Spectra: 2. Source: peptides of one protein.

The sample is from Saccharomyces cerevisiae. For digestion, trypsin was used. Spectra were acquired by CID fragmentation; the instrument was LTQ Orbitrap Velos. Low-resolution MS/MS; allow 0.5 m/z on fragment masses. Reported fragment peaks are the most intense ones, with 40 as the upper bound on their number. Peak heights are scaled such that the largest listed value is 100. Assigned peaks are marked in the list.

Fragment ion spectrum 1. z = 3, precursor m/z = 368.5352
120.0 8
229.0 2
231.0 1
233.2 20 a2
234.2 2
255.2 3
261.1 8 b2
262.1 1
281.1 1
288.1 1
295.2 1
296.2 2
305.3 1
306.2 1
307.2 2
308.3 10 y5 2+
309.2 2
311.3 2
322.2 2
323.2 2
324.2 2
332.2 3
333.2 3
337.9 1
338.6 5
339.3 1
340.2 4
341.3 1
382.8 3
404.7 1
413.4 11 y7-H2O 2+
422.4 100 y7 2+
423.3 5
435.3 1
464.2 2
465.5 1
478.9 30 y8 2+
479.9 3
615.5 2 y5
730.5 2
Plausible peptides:
1. FLLDHMSLK (confidence 99%)

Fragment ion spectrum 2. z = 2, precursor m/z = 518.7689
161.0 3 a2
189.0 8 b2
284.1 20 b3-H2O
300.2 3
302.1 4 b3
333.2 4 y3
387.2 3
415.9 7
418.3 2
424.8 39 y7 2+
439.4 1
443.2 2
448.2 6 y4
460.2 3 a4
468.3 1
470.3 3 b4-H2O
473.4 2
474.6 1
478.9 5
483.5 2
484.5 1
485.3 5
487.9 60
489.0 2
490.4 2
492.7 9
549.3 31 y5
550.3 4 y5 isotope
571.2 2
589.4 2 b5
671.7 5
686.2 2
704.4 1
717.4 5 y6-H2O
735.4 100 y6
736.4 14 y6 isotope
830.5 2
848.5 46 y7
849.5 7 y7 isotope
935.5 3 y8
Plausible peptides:
1. TSIWTDSVK (confidence 99%)

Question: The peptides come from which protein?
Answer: Rho-GTPase-activating protein RGD2 (RGD2, P43556).

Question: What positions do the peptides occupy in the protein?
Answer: FLLDHMSLK (243-251), TSIWTDSVK (513-521).

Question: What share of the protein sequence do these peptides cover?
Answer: 3% (18 of 714 residues).